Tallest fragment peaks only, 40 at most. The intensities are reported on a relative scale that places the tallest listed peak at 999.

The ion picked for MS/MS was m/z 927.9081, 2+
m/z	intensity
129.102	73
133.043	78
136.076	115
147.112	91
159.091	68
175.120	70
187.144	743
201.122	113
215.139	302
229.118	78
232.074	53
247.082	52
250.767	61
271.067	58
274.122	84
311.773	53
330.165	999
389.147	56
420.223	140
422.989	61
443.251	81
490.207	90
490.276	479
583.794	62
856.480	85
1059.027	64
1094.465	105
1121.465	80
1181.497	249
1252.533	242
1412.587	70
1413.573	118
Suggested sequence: TLDLC(cam)ASSDEDLDSWK
Confidence: confident, 99%
Modified residues: carbamidomethylation on C5; Theoretical neutral mass: 1853.7989 Da; Precursor error: +1.5 ppm; Matched intensity: 70%; Cleavages seen: 8 of 15; Neutral mass: 1853.802 Da; Order not fixed by the main ion series: T1-L2, S8-D13, S14-W15
Matched peaks:
y1-H2O	129.102
immonium C(cam)	133.043
y1	147.112
immonium W	159.091
a2	187.144
int(LD-CO)	201.122
b2	215.139
int(LD)	229.118
int(C(cam)A)	232.074
int(LC(cam))	274.122
b3	330.165
int(DLC(cam))	389.147
y3	420.223
b4	443.251
y9	1094.465
y10	1181.497
y11	1252.533

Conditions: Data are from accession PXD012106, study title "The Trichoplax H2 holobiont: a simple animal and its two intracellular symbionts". The sample under study is from Trichoplax sp. H2. Sample details: material: whole animals. For digestion, trypsin was used. Tandem mass spectra were obtained on Q Exactive by means of HCD fragmentation.